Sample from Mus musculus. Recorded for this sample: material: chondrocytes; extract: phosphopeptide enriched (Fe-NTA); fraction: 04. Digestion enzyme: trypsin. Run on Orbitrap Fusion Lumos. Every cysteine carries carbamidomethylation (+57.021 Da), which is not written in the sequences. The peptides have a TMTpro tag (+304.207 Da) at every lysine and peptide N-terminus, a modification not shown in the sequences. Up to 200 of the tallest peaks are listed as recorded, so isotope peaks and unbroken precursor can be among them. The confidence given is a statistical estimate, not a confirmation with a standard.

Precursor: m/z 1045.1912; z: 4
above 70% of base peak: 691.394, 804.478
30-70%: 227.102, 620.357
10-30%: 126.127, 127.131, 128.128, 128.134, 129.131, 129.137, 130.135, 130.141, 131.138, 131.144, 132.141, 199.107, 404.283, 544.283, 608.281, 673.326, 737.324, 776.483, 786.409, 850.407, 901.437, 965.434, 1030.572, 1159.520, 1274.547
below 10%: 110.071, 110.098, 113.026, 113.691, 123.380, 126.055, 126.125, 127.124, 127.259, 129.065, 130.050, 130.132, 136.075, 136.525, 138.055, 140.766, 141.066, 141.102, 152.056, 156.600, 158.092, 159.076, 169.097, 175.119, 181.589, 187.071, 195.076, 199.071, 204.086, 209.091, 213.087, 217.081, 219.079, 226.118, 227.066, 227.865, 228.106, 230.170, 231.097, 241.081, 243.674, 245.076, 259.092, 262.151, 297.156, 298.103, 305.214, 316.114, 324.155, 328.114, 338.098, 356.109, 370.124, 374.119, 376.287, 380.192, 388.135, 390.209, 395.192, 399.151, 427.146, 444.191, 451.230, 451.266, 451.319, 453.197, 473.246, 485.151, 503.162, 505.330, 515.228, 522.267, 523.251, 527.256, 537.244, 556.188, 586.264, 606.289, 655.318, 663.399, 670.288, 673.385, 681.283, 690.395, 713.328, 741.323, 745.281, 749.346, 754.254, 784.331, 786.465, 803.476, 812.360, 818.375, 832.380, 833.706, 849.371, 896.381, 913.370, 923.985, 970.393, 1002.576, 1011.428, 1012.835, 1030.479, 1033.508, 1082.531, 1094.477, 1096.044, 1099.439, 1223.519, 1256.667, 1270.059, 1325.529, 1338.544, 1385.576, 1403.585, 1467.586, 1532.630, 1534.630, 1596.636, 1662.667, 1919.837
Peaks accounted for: y1 +R 175.119, y2 +S 262.151, y3 +Q 390.209, y4 +M[+15.9949] 537.244, y5 +A 608.281, y6 +E 737.324, y7 +L 850.407, y8 +D 965.434, y9 +E 1094.477, y10 +E 1223.519, y11 +D 1338.544, y12 +E 1467.586, y13 +E 1596.636, b1 +V 404.283, b2 +T 505.330, b3 +D 620.357, b4 +A 691.394, b5 +L 804.478, b7 +PE 1030.572, b9 +PE 1256.667, y1-NH3 158.092, y4-CH4SO 473.246, y5-CH4SO 544.283, y6-CH4SO 673.326, y7-CH4SO 786.409, y8-CH4SO 901.437, y9-CH4SO 1030.479, y10-CH4SO 1159.520, y11-CH4SO 1274.547, y12-CH4SO 1403.585, y13-CH4SO 1532.630, b4-H2O 673.385, b5-H2O 786.465, a1 376.287, a4 663.399, a5 776.483, a7 1002.576, AG internal 129.065, PA-CO internal 141.102, DA-CO internal 159.076, PA internal 169.097, DA internal 187.071, TD-H2O internal 199.071, PE-CO internal 199.107, PE-H2O internal 209.091, TD internal 217.081, AM[+15.9949] internal 219.079, PAG internal 226.118, ED-H2O internal 227.066, PE internal 227.102, EE-CO internal 231.097, EE-H2O internal 241.081, ED internal 245.076, EE internal 259.092, PAGA internal 297.156, EEG-H2O internal 298.103, EEG internal 316.114, PEP internal 324.155, EED-H2O internal 356.109, EEE-H2O internal 370.124, EED internal 374.119, EEE internal 388.135, PEPA internal 395.192, PAGAM[+15.9949] internal 444.191, PEPE internal 453.197, EEED internal 503.162, PAGAM[+15.9949]A internal 515.228, PEPAGA internal 523.251, whole tag 305.214, reporter 126.125, reporter 126.127, reporter 127.124, reporter 127.131, reporter 128.128, reporter 128.134, reporter 129.131, reporter 129.137, reporter 130.132, reporter 130.135, reporter 130.141, reporter 131.138, reporter 131.144, reporter 132.141, PE internal iso1 228.106
Plausible peptides:
- VTDALPEPEPAGAM[+15.9949]AAS[+79.9663]EEGEEEEDEEDLEAM[+15.9949]QSR, probability 0.99
Elemental formula: C160[13C]7H263N40[15N]2O76PS2; Calculated mass: 4176.7361 Da; Mass error: -0.1 ppm; Bond coverage: 20 of 34; Source protein: Charged multivesicular body protein 3 (Chmp3, Q9CQ10); Protein positions: 184-218; Protein's organism: Mus musculus; Order not shown by the fragments: P6-E7, P8-E9, P10-E22